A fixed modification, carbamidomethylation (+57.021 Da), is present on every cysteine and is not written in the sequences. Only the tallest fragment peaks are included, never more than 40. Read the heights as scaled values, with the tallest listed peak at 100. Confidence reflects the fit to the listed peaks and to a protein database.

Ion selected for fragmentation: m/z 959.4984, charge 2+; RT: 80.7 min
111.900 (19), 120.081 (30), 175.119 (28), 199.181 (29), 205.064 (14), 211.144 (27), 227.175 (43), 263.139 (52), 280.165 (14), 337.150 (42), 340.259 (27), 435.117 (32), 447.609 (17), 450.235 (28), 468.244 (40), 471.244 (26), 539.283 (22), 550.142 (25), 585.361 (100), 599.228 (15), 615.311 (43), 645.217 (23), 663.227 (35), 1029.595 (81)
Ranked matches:
#1 M[Oxidation]GDDDLIIPSLFPLVEK: 90%
Formula: C87H140N18O28S
Intensity explained: 59%
Backbone bonds with an ion: 6 of 16
Source protein: Glycosyltransferase 2-like domain-containing protein (Synpcc7942_0053, Q31S84)
Measured neutral mass: 1916.982 Da
Specificity: one end was not made by the enzyme
Marked peaks: 585.361 y5+; 1029.595 y9+; 205.064 b2+; 435.117 b4+; 550.142 b5+; 663.227 b6+; 599.228 b6-CH4SO+; 645.217 b6-H2O+; 199.181 LI-CO internal; 211.144 IP internal; 227.175 LI internal; 340.259 LII internal; 120.081 immonium F

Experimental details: The material is from Synechococcus elongatus PCC 7942 = FACHB-805. The sample: strain: PCC 7942; material: isolated thylakoid membranes; genotype: wild type; medium: BG11; treatment: growth light (40 µmol photons m-2 s-1); time: 14 days. The peptides come from proteins digested with trypsin. Instrument used: Q Exactive.